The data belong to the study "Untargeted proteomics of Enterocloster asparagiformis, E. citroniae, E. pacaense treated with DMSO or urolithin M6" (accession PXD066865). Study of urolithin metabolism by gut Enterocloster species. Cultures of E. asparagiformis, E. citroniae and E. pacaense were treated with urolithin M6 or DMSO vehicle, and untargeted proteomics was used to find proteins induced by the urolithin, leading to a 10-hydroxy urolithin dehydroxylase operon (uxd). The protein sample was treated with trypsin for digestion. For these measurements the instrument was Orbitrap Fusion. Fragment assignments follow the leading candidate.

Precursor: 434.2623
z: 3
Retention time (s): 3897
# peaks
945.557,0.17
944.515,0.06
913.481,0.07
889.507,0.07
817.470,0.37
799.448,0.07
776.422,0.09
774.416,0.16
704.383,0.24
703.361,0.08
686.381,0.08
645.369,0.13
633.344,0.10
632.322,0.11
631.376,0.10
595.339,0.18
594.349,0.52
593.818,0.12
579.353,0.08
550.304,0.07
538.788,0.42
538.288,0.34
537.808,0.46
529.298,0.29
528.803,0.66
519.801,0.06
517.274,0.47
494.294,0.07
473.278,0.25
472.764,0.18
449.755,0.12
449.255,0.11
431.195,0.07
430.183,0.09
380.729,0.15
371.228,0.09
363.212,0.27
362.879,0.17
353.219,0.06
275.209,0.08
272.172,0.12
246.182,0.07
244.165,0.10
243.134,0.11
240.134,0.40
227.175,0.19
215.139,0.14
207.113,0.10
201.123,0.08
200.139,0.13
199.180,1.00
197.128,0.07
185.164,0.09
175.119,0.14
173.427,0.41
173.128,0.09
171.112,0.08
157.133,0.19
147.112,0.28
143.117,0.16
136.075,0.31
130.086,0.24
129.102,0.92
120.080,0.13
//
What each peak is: -
Proposed sequence: no reliable match